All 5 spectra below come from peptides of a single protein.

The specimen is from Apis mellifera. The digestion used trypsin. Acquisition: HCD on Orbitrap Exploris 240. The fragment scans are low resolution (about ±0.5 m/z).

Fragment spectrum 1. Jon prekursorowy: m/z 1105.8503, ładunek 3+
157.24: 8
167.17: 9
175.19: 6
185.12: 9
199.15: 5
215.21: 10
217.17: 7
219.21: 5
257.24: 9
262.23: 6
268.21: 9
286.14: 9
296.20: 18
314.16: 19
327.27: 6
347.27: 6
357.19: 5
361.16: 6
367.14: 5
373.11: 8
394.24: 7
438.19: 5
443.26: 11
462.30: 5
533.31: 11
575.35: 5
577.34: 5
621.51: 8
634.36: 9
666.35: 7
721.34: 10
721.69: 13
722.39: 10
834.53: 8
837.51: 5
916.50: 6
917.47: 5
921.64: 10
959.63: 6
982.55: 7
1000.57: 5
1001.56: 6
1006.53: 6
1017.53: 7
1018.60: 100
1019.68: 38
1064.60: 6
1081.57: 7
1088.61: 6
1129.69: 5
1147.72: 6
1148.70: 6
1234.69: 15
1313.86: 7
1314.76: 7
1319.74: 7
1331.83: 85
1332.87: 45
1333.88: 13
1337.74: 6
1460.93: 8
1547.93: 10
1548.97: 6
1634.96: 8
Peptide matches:
1. ELAM(ox)QQQHVQQQSESSEPSEPSISTATVSR | very strong
Assignments:
m/z 157.24: y(1)-H2O
m/z 175.19: y(1)
m/z 215.21: a(2)
m/z 262.23: y(2)
m/z 286.14: a(3)
m/z 296.20: b(3)-H2O
m/z 314.16: b(3)
m/z 443.26: b(4)-H2O
m/z 462.30: y(4)
m/z 533.31: y(5)
m/z 634.36: y(6)
m/z 666.35: y(13)(2+)
m/z 721.69: y(7)
m/z 834.53: y(8)
m/z 921.64: y(9)
m/z 982.55: b(8)
m/z 1000.57: y(10)-H2O
m/z 1018.60: y(10)
m/z 1019.68: y(10) M+1
m/z 1064.60: b(9)-NH3
m/z 1081.57: b(9)
m/z 1129.69: y(11)-H2O
m/z 1147.72: y(11)
m/z 1234.69: y(12)
m/z 1313.86: y(13)-H2O
m/z 1314.76: y(13)-NH3
m/z 1319.74: b(11)-H2O
m/z 1331.83: y(13)
m/z 1332.87: y(13) M+1
m/z 1337.74: b(11)
m/z 1460.93: y(14)
m/z 1547.93: y(15)
m/z 1548.97: y(15) M+1
m/z 1634.96: y(16)

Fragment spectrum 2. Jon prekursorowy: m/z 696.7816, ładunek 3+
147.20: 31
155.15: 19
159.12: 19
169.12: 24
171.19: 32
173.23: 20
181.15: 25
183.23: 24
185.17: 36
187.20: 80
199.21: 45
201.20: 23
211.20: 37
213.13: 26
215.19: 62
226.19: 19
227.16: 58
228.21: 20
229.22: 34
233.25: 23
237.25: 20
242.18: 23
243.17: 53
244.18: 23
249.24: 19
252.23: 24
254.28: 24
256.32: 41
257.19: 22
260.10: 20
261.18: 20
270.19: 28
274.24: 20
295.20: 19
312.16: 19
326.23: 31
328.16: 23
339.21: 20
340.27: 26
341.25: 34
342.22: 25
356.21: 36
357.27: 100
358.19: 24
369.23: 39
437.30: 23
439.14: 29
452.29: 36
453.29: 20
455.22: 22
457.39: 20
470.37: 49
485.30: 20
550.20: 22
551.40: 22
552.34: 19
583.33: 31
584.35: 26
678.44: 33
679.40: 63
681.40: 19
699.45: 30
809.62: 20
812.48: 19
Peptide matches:
1. TLLELELVPTAVILILPLK | very strong
Assignments:
m/z 147.20: y(1)
m/z 187.20: a(2)
m/z 215.19: b(2)
m/z 242.18: y(2)-H2O
m/z 260.10: y(2)
m/z 340.27: y(3)-NH3
m/z 357.27: y(3)
m/z 358.19: y(3) M+1
m/z 457.39: b(4)
m/z 470.37: y(4)
m/z 583.33: y(5)
m/z 681.40: b(6)-H2O
m/z 699.45: b(6)
m/z 809.62: y(7)
m/z 812.48: b(7)

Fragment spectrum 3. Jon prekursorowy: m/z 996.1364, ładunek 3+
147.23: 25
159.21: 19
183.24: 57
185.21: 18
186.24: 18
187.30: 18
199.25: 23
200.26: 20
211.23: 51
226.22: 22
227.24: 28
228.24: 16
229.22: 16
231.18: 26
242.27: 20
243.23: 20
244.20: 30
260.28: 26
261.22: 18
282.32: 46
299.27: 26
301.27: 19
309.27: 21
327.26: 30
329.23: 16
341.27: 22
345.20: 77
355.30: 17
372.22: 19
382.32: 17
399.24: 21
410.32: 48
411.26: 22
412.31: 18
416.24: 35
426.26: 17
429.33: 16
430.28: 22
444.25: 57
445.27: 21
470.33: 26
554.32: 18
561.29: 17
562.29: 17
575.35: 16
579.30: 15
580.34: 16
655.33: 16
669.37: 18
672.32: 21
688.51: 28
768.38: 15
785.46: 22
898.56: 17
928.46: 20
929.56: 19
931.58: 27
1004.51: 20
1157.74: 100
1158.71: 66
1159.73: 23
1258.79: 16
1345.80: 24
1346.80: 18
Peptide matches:
1. DDNVMESNVEVPLAQSTPENESNNIIK | very strong
Assignments:
m/z 147.23: y(1)
m/z 231.18: b(2)
m/z 242.27: y(2)-H2O
m/z 243.23: y(2)-NH3
m/z 260.28: y(2)
m/z 301.27: y(5)(2+)
m/z 327.26: b(3)-H2O
m/z 345.20: b(3)
m/z 416.24: a(4)
m/z 426.26: b(4)-H2O
m/z 444.25: b(4)
m/z 445.27: b(4) M+1
m/z 575.35: b(5)
m/z 688.51: y(6)
m/z 931.58: y(8)
m/z 1004.51: b(9)
m/z 1157.74: y(10)
m/z 1158.71: y(10) M+1
m/z 1258.79: y(11)
m/z 1345.80: y(12)
m/z 1346.80: y(12) M+1

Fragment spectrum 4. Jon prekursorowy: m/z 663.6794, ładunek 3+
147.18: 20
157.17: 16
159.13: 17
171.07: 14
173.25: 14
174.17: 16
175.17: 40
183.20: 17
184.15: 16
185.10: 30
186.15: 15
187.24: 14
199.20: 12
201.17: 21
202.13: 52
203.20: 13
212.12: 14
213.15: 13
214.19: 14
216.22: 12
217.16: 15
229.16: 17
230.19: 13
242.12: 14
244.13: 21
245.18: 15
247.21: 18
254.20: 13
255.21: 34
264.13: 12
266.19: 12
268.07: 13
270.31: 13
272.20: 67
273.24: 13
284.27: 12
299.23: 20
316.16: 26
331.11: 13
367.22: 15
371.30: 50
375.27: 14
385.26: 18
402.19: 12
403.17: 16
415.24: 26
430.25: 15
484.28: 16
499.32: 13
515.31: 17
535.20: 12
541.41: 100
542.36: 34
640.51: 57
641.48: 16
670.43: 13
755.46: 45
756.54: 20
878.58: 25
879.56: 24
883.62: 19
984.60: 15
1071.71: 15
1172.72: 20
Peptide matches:
1. NSNVTTTVTSTQDVGIVPR | very strong
Assignments:
m/z 157.17: y(1)-H2O
m/z 174.17: a(2)
m/z 175.17: y(1)
m/z 185.10: b(2)-NH3
m/z 202.13: b(2)
m/z 254.20: y(2)-H2O
m/z 255.21: y(2)-NH3
m/z 272.20: y(2)
m/z 316.16: b(3)
m/z 371.30: y(3)
m/z 415.24: b(4)
m/z 484.28: y(4)
m/z 541.41: y(5)
m/z 542.36: y(5) M+1
m/z 640.51: y(6)
m/z 641.48: y(6) M+1
m/z 755.46: y(7)
m/z 756.54: y(7) M+1
m/z 883.62: y(8)
m/z 984.60: y(9)
m/z 1071.71: y(10)
m/z 1172.72: y(11)

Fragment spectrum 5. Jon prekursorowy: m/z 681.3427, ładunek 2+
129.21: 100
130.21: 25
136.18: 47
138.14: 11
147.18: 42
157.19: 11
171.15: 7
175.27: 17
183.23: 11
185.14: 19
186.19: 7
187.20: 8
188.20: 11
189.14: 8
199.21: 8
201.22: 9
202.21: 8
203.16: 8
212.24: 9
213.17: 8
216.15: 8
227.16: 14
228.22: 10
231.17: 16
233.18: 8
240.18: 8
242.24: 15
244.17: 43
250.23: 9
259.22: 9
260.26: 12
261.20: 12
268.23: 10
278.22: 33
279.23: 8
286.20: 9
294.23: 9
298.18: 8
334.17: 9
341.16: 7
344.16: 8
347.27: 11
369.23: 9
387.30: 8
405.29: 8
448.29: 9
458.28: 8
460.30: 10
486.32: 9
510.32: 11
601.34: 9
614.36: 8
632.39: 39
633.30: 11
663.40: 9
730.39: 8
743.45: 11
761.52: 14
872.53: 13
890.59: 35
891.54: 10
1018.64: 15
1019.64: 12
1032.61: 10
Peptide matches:
1. DDIKEEPSTSLK | very strong
Assignments:
m/z 129.21: y(1)-H2O
m/z 147.18: y(1)
m/z 231.17: b(2)
m/z 242.24: y(2)-H2O
m/z 260.26: y(2)
m/z 344.16: b(3)
m/z 347.27: y(3)
m/z 448.29: y(4)
m/z 601.34: b(5)
m/z 614.36: y(6)-H2O
m/z 632.39: y(6)
m/z 633.30: y(6) M+1
m/z 730.39: b(6)
m/z 743.45: y(7)-H2O
m/z 761.52: y(7)
m/z 872.53: y(8)-H2O
m/z 890.59: y(8)
m/z 891.54: y(8) M+1
m/z 1018.64: y(9)
m/z 1019.64: y(9) M+1

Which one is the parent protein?
UBX domain-containing protein 4 (408433, A0A7M7TER6).

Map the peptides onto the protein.
DDNVMESNVEVPLAQSTPENESNNIIK (148-174), DDIKEEPSTSLK (175-186), ELAMQQQHVQQQSESSEPSEPSISTATVSR (293-322), TLLELELVPTAVILILPLK (380-398), NSNVTTTVTSTQDVGIVPR (399-417).

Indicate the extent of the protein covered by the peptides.
Of the 521 residues in the protein, the peptides cover 107, or 21%.